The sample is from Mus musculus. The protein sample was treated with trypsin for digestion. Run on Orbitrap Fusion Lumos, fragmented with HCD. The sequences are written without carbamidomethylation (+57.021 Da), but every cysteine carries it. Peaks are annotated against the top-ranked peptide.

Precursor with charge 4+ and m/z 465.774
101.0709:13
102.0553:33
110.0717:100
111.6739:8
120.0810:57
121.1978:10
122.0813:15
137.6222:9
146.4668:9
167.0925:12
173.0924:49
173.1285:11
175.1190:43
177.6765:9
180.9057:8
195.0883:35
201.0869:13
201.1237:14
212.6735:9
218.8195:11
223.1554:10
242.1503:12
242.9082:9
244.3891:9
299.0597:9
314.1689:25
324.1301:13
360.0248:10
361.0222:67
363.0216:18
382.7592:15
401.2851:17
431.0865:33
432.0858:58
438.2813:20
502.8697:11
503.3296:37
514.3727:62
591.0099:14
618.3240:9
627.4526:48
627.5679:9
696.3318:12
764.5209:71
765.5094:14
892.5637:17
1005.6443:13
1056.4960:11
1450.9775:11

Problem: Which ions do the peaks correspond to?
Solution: y1 (175.1190); y3 (401.2851); y4 (514.3727); y5 (627.4526); y6 (764.5209); y6 2+ (382.7592); y7 (892.5637); y8 (1005.6443); y8 2+ (503.3296); b2 (201.0869); y7-NH3 2+ (438.2813); a2 (173.0924); internal GH-CO (167.0925); internal LS-CO (173.1285); internal GH (195.0883); internal LS (201.1237); internal LQ (242.1503); internal EGH (324.1301); Q immonium (101.0709); E immonium (102.0553); H immonium (110.0717); F immonium (120.0810)

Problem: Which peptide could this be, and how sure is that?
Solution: AEGHFLSILQHLLLIR [99%]